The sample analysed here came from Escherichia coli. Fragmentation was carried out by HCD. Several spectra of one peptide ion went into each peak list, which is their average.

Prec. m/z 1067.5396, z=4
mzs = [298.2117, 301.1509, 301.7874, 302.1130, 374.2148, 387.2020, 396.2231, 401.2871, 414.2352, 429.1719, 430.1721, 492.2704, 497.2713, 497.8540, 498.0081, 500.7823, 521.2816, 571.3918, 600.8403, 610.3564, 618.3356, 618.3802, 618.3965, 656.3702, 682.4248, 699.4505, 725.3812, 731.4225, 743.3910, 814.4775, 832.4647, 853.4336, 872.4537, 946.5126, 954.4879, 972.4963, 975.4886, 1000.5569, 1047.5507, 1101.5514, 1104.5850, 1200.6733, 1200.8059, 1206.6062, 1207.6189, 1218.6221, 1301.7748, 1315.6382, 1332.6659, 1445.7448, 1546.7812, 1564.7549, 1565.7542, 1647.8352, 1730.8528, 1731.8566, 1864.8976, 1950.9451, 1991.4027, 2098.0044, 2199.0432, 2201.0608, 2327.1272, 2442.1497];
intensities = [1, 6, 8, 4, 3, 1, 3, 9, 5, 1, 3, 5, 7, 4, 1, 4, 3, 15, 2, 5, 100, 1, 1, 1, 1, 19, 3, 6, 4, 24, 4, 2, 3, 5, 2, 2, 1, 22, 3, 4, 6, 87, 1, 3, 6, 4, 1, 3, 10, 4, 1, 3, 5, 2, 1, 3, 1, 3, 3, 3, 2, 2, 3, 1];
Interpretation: SATN[Deamidated]VGVQILDKTGTALALDGASFSAQTTLN[Deamidated]N[Deamidated]GTNTIPFQAR, 50%
Ions assigned: 298.2117 [internal-LAL], 301.1509 [internal-AQT], 374.2148 [y3], 521.2816 [y4], 618.3356 [y5], 731.4225 [y6], 832.4647 [y7], 853.4336 [b9-H2O], 946.5126 [y8], 1047.5507 [y9], 1104.5850 [y10], 1864.8976 [b38-H2O++]